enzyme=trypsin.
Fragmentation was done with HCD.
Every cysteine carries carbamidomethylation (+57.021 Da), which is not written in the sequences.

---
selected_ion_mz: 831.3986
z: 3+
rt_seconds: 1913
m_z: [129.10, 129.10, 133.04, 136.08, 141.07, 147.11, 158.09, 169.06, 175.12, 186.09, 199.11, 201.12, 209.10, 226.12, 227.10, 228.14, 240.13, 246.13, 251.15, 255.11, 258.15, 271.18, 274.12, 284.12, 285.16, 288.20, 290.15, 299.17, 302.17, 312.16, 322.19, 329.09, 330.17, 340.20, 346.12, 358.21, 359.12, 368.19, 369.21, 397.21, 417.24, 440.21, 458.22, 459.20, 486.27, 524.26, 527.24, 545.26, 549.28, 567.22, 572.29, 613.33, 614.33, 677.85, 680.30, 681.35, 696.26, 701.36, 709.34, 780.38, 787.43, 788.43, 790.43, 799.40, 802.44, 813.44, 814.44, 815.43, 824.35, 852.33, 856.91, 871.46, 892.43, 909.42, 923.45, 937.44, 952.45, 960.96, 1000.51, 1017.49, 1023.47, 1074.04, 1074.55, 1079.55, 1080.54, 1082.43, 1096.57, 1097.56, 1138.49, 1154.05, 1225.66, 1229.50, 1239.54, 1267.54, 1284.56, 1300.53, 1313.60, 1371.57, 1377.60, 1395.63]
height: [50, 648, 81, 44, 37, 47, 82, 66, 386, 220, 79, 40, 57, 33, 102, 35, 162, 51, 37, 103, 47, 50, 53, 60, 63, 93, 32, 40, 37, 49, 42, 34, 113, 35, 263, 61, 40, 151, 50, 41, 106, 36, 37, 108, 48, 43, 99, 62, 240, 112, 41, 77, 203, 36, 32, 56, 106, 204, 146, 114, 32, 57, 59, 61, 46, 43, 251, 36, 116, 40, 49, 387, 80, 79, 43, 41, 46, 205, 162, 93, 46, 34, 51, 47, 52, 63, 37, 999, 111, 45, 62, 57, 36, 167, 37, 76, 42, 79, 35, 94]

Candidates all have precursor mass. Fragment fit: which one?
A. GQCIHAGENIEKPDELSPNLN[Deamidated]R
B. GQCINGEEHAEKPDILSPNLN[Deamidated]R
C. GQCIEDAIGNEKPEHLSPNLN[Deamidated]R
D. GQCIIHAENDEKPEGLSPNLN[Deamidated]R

Which one? D, GQCIIHAENDEKPEGLSPNLN[Deamidated]R.

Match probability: 0.98
Matched peaks:
* 133.04 = C(cam) immonium
* 158.09 = a2
* 169.06 = b2-NH3
* 175.12 = y1
* 186.09 = b2
* 199.11 = int. PE-CO
* 201.12 = int. LS
* 209.10 = int. HA
* 227.10 = int. PE
* 228.14 = int. NL
* 240.13 = int. EK-H2O
* 246.13 = int. CI-CO
* 251.15 = int. IH
* 258.15 = int. EK
* 274.12 = int. CI
* 284.12 = int. PEG
* 290.15 = y2
* 322.19 = int. IHA
* 329.09 = b3-NH3
* 346.12 = b3
* 359.12 = int. END
* 397.21 = int. PEGL
* 440.21 = int. PNLN[Deamidated]
* 459.20 = b4
* 524.26 = int. CIIH
* 549.28 = y10++
* 572.29 = b5
* 613.33 = y11++
* 614.33 = y5
* 677.85 = y12++
* 681.35 = a6
* 701.36 = y6
* 709.34 = b6
* 780.38 = b7
* 814.44 = y7
* 856.91 = y15++
* 871.46 = y8
* 892.43 = y16++
* 909.42 = b8
* 952.45 = y17-NH3++
* 960.96 = y17++
* 1000.51 = y9
* 1017.49 = y18++
* 1023.47 = b9
* 1074.04 = y19++
* 1074.55 = y19++ isotope
* 1079.55 = y10-H2O
* 1080.54 = y10-NH3
* 1097.56 = y10
* 1138.49 = b10
* 1154.05 = y20++
* 1225.66 = y11
* 1239.54 = a11
* 1267.54 = b11
* 1395.63 = b12